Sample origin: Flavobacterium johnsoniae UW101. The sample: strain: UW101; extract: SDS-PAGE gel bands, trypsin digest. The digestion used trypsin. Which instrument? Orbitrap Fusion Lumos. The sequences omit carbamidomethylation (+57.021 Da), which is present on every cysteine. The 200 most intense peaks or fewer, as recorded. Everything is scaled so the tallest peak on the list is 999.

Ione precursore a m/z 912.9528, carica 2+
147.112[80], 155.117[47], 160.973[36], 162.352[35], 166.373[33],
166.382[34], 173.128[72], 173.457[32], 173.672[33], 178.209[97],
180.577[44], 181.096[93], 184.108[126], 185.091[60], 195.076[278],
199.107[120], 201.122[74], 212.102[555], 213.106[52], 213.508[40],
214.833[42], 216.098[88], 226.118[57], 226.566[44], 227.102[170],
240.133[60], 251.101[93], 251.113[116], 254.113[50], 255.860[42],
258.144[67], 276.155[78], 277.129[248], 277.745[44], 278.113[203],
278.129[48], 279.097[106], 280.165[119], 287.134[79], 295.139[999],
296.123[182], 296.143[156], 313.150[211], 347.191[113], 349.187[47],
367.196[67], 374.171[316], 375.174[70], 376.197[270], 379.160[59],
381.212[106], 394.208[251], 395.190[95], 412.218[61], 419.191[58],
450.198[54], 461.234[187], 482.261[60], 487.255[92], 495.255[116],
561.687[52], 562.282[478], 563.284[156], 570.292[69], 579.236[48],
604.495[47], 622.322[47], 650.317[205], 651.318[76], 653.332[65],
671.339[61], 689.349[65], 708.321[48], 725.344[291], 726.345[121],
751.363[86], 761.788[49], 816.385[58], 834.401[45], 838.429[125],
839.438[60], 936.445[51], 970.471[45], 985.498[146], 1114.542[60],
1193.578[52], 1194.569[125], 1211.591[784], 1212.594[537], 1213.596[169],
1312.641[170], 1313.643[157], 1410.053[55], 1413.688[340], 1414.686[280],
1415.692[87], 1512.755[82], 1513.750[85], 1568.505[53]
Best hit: unassigned